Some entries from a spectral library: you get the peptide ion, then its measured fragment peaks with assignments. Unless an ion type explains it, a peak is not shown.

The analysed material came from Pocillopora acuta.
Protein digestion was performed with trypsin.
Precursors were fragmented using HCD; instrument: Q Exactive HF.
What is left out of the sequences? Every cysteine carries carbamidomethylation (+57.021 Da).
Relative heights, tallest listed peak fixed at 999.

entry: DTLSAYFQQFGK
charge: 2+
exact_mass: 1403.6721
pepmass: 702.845
MZ: [101.071,120.081,129.102,130.087,136.076,147.113,186.124,189.087,199.072,204.134,217.080,312.156,330.166,351.203,399.187,462.237,479.261,590.293,607.324,754.389,917.453,988.488,1075.522]
h: [129,999,322,76,357,170,69,159,131,106,206,201,67,127,72,82,92,80,83,171,197,140,217]
ion: ["immonium Q","immonium F","y1-H2O","y1-NH3","immonium Y","y1","y2-H2O","a2","b2-H2O","y2","b2","b3-H2O","b3","y3","b4-H2O","y4-NH3","y4","y5-NH3","y5","y6","y7","y8","y9"]
Conf.: 0.99

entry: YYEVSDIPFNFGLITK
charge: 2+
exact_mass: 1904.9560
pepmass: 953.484
MZ: [136.076,147.113,171.113,183.149,197.129,201.123,211.144,215.139,229.117,248.161,293.113,299.139,316.152,327.133,392.184,456.177,531.356,555.241,676.348,757.309,1019.536,1036.584,1149.684,1264.677,1351.723,1450.787]
h: [782,158,94,164,90,261,146,98,107,110,140,781,81,473,96,461,122,122,192,87,97,999,149,128,313,122]
ion: ["immonium Y","y1","internal GL","internal IP-CO","internal IT-H2O","internal EV-CO","internal IP","internal IT","internal EV","y2","internal YE","a2","internal EVS","b2","internal YEV","b3","y5","b4","internal PFNFGL","b6","y9-NH3","y9","y10","y11","y12","y13"]
Conf.: 0.99

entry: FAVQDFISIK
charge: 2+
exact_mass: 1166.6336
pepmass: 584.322
MZ: [84.045,84.081,86.097,101.071,120.081,129.102,130.086,143.118,147.113,171.113,173.128,191.118,201.123,219.113,228.134,233.165,260.197,261.159,347.229,722.409,833.442,850.468,949.537]
h: [86,222,999,39,664,281,95,72,186,53,64,139,106,166,50,108,66,75,65,66,48,74,51]
ion: ["immonium Q-NH3","immonium K-NH3","immonium L/I","immonium Q","immonium F","y1-H2O","y1-NH3","internal AV-CO","y1","internal AV","internal IS-CO","a2","internal IS","b2","internal VQ","internal FI-CO","y2","internal FI","y3","y6","y7-NH3","y7","y8"]
Conf.: 0.99

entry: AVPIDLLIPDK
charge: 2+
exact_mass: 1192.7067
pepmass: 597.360
MZ: [84.081,86.097,88.040,129.102,130.086,143.118,147.113,171.113,326.171,342.204,359.193,439.256,472.279,512.308,552.340,665.424,698.445,813.474,926.549,1023.610]
h: [126,999,42,235,73,261,169,115,115,74,412,102,73,144,122,49,37,208,91,55]
ion: ["immonium K-NH3","immonium L/I","immonium D","y1-H2O","y1-NH3","a2","y1","b2","internal PID","internal IDL","y3","internal PIDL","y4","y9^2","internal PIDLL","internal PIDLLI","y6","y7","y8","y9"]
Conf.: 0.99

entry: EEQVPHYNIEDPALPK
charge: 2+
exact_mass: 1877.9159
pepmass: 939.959
MZ: [129.102,130.086,136.076,147.113,226.155,241.082,244.165,357.250,369.140,387.151,486.219,525.340,625.311,648.831,697.361,720.331,930.963,996.538,1110.516,1159.600,1336.585,1354.590,1393.710,1522.682,1635.765]
h: [300,101,153,213,181,80,999,74,283,364,70,557,67,65,244,71,79,83,66,145,102,304,401,103,176]
ion: ["y1-H2O","y1-NH3","immonium Y","y1","y2-H2O","b2-H2O","y2","y3","b3-H2O","b3","b4","y5","internal PHYNI","y11^2","y12^2","b6","p-H2O^2","y9","b9","y10","b11-H2O","b11","y12","b13","b14"]
Conf.: 0.90

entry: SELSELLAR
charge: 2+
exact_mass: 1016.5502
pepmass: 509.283
MZ: [84.045,86.097,102.055,157.133,158.093,173.129,175.119,183.113,185.129,189.087,199.071,199.181,201.123,215.138,217.082,227.176,243.134,246.156,330.167,359.240,472.327,601.367,688.400,801.483]
h: [48,999,64,31,27,105,102,22,25,211,22,65,94,35,262,21,27,28,43,30,71,79,246,203]
ion: ["immonium E-H2O","immonium L/I","immonium E","internal LA-CO","y1-NH3","internal LS-CO","y1","internal LS-H2O","internal LA","a2","b2-H2O","internal LL-CO","internal LS","internal EL-CO","b2","internal LL","internal EL","y2","b3","y3","y4","y5","y6","y7"]
Conf.: 0.99